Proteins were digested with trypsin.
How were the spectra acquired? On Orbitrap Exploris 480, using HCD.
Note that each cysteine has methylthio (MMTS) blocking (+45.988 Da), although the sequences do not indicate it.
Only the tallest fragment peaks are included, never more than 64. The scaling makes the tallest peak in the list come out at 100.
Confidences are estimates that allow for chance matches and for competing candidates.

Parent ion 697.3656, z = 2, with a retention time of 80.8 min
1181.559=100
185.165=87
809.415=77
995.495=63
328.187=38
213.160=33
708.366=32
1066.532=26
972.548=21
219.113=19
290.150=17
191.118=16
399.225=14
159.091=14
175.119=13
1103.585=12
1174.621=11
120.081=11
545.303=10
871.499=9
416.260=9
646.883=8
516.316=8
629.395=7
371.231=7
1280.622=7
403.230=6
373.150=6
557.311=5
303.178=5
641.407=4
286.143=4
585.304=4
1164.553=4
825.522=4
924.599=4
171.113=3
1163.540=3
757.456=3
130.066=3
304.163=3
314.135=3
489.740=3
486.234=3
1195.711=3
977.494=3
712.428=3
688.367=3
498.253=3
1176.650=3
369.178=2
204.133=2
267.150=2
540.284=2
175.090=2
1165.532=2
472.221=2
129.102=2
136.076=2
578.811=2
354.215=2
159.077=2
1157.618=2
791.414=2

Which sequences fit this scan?
LVDAWTYELQR
Conf.: very high
Could also be: none found

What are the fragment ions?
1181.559	y9
185.165	a2
809.415	y6
995.495	y7
328.187	b3
213.160	b2
708.366	y5
1066.532	y8
399.225	b4
159.091	imm(W)
175.119	y1
545.303	y4
416.260	y3
371.231	a4
1280.622	y10
373.150	DAW internal
557.311	a5
303.178	y2
585.304	b5
1164.553	y9-H2O 13C
1163.540	y9-H2O
489.740	y7-NH3^2+
498.253	y7^2+
472.221	VDAW internal
136.076	imm(Y)

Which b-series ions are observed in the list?
b2, b3, b4 and b5.

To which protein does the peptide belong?
UDP-glucuronosyltransferase (rCG_56957, A6JCQ0), residues 93 to 103.